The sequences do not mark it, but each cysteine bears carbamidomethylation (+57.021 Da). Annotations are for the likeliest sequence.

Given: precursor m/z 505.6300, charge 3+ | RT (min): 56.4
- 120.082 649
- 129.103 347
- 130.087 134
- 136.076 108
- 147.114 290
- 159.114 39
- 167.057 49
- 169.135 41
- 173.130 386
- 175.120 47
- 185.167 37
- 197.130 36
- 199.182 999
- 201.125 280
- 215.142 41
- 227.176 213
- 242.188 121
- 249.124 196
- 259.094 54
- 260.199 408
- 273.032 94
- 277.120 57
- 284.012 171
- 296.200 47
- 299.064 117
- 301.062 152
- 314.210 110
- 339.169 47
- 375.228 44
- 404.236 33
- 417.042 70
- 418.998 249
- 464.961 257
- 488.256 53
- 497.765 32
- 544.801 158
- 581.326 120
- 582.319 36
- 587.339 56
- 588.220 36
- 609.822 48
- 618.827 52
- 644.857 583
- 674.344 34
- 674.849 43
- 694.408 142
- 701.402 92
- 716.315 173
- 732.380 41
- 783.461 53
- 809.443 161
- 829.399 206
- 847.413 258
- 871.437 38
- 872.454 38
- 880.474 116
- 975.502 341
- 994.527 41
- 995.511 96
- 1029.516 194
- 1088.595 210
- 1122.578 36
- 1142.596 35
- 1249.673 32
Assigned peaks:
- y1 +K, 147.114
- y2 +I, 260.199
- y3 +D, 375.228
- y6 +DLE, 732.380
- y7 +D, 847.413
- y8 +K, 975.502
- y8^2, 488.256
- y9 +I, 1088.595
- y9^2, 544.801
- y11^2 +SI, 644.857
- y12^2 +I, 701.402
- b2 +LI, 227.176
- b3 +S, 314.210
- y1-18, 129.103
- y1-17, 130.087
- y2-18, 242.188
- y7-18, 829.399
- b3-18, 296.200
- a2, 199.182
- internal IS-28, 173.130
- internal IS, 201.125
Best hit: LISIIKDDLEDIK
P(correct): 99%
PTMs: none; Formula: C68H119N15O23; Share of listed intensity explained: 56%; Species: Homo sapiens; Measured neutral mass: 1513.868 Da; Residues the ladder does not order: D8-E10

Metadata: Organism: Homo sapiens. Fragmented by HCD.